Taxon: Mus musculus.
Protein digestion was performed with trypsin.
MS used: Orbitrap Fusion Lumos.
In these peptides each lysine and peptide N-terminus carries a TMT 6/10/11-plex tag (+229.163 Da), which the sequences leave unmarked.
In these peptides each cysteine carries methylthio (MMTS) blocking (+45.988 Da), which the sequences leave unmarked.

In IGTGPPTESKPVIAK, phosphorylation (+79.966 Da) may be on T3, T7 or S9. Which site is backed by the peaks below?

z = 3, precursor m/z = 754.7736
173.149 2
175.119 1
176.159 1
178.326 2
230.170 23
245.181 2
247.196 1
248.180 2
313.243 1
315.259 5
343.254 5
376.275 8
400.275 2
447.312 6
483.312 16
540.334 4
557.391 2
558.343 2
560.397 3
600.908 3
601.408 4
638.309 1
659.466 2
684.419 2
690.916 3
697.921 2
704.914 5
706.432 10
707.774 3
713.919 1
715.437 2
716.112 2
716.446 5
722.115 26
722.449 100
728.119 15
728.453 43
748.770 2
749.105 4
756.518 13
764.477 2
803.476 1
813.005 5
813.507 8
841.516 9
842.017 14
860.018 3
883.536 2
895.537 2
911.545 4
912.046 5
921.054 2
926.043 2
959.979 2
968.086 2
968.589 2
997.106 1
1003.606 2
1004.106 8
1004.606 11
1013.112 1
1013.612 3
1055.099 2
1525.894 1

The signal assigned to y(10)^2+ at 764.477, y(11)^2+ at 813.005 and y(12)^2+ at 841.516 is compatible with T3 and not with T7. Take y(7)^2+ at 600.908, y(11)^2+ at 813.005 and y(12)^2+ at 841.516: this evidence fits T3 and not S9. The site is T3: IGT[Phospho]GPPTESKPVIAK.

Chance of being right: 0.99
Identified fragments: tag ion 230.170, a(1) 315.259, b(1) 343.254, y(1) 376.275, b(2) 400.275, y(2) 447.312, b(3)-H3PO4 483.312, b(4)-H3PO4 540.334, y(6)^2+ 557.391, y(3) 560.397, y(7)^2+ 600.908, y(7)^2+ iso1 601.408, b(4) 638.309, y(4) 659.466, b(10)-H3PO4^2+ 704.914, precursor-H3PO4^3+ 722.115, precursor-H2O^3+ 748.770, precursor-NH3^3+ 749.105, y(5) 756.518, y(10)^2+ 764.477, y(11)^2+ 813.005, y(11)^2+ iso1 813.507, y(12)^2+ 841.516, y(12)^2+ iso1 842.017, y(14)-H3PO4^2+ 911.545, y(14)-H3PO4^2+ iso1 912.046